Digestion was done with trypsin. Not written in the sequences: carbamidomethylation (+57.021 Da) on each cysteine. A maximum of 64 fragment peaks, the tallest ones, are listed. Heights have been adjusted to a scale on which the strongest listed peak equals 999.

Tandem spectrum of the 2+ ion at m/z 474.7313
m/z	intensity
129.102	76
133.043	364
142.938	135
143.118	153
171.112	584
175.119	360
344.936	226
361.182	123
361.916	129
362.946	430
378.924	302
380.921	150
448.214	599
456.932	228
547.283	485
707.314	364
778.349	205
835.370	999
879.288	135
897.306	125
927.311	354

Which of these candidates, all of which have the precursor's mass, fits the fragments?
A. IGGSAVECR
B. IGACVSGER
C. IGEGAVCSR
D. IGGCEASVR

Answer: B

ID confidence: confident, 99%
Peak labels: imm(C(cam)) = 133.04, a2 = 143.12, b2 = 171.11, y1 = 175.12, y3 = 361.18, y4 = 448.21, y5 = 547.28, y6 = 707.31, y7 = 778.35, y8 = 835.37